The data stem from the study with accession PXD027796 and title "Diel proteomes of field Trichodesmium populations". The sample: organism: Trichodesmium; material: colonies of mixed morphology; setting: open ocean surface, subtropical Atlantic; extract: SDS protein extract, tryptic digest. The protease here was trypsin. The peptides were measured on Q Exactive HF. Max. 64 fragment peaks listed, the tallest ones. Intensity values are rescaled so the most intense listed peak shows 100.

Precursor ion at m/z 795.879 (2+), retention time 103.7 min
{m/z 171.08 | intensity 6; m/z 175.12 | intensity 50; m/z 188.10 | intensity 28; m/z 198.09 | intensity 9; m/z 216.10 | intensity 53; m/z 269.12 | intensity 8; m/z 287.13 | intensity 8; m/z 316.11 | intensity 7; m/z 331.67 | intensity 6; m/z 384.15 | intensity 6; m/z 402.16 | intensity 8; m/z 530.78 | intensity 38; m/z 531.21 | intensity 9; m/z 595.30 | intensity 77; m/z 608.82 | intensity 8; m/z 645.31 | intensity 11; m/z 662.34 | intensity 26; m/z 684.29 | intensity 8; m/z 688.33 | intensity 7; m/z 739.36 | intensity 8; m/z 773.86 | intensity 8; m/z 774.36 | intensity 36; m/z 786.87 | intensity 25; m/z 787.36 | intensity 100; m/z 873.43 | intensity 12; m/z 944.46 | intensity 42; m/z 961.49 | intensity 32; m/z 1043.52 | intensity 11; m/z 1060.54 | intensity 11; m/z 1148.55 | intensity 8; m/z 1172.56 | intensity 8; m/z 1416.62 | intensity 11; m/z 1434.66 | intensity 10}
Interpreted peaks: 175.12 y1, 662.34 y5, 961.49 y8, 1060.54 y9, 530.78 y9++, 595.30 y10++, 688.33 y12++, 216.10 b2, 287.13 b3, 402.16 b4, 531.21 b5, 1416.62 b13, 645.31 y5-NH3, 774.36 y6-NH3, 873.43 y7-NH3, 944.46 y8-NH3, 1043.52 y9-NH3, 1172.56 y10-NH3, 198.09 b2-H2O, 269.12 b3-H2O, 384.15 b4-H2O, 684.29 b7-NH3, 188.10 a2, 786.87 prec-H2O++, 787.36 prec-NH3++, 316.11 ADE internal
Rank 1: NTADEVAVEAMRER
Assignment confidence: 99%
Modified residues: none
Molecular formula: C63H107N21O25S
Matched intensity: 92%
Bonds covered: 7 of 13
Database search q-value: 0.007
Observed mass: 1589.743 Da
Order not fixed by the main ion series: N1-T2, A7-E9, A10-E13